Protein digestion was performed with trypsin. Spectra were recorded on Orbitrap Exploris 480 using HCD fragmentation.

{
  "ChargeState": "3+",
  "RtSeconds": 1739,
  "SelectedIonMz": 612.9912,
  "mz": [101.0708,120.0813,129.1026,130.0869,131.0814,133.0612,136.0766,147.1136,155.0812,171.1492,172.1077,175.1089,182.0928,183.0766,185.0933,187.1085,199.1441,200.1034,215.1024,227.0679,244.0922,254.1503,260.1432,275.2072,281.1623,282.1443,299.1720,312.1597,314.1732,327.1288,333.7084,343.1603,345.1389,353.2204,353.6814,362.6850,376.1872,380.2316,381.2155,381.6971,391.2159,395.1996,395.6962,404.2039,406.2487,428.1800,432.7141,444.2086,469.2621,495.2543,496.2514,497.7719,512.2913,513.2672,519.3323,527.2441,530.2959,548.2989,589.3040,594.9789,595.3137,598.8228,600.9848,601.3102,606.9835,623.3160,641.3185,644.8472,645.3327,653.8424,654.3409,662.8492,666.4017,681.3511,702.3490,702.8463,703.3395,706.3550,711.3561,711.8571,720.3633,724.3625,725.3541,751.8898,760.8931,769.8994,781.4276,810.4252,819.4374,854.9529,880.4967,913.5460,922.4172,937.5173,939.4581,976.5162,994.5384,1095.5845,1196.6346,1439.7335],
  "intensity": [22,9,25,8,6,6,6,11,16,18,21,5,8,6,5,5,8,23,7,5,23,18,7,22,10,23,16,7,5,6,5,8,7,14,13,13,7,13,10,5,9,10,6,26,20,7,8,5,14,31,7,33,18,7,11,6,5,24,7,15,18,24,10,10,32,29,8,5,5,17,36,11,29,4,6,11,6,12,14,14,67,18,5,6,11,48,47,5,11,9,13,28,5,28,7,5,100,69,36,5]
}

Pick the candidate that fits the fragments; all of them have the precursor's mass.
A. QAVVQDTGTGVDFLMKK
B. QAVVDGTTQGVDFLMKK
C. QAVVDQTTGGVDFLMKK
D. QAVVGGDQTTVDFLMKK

It is C, QAVVDQTTGGVDFLMKK. How many b and y ions match? 23 for A, 20 for B, 26 for C and 17 for D.

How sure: very high
Ions assigned: y1 = 147.1136; y2 = 275.2072; y3 = 406.2487; y4 = 519.3323; y5 = 666.4017; y5++ = 333.7084; y6 = 781.4276; y6++ = 391.2159; y7 = 880.4967; y8 = 937.5173; y8++ = 469.2621; y9 = 994.5384; y9++ = 497.7719; y10 = 1095.5845; y10++ = 548.2989; y11 = 1196.6346; y11++ = 598.8228; y12++ = 662.8492; y13 = 1439.7335; y13++ = 720.3633; y14++ = 769.8994; y15++ = 819.4374; y16++ = 854.9529; b2 = 200.1034; b3 = 299.1720; b5 = 513.2672; y1-H2O = 129.1026; y1-NH3 = 130.0869; y12-H2O++ = 653.8424; y12-NH3++ = 654.3409; y13-H2O++ = 711.3561; y13-NH3++ = 711.8571; y14-H2O++ = 760.8931; y15-H2O++ = 810.4252; b2-H2O = 182.0928; b2-NH3 = 183.0766; b3-H2O = 281.1623; b3-NH3 = 282.1443; b4-H2O = 380.2316; b4-NH3 = 381.2155; b5-H2O = 495.2543; b6-H2O = 623.3160; b7-H2O = 724.3625; b7-NH3 = 725.3541; b10-H2O = 939.4581; a1 = 101.0708; a2 = 172.1077; parent-H2O+++ = 606.9835; internal-VV-CO = 171.1492; internal-VD-CO = 187.1085; internal-VV = 199.1441; internal-VD = 215.1024; internal-DQ = 244.0922; internal-MK = 260.1432; internal-VVD = 314.1732; internal-DQT-H2O = 327.1288; internal-VDQ = 343.1603; internal-DQT = 345.1389; internal-DFL = 376.1872; internal-VDQT = 444.2086; imm F = 120.0813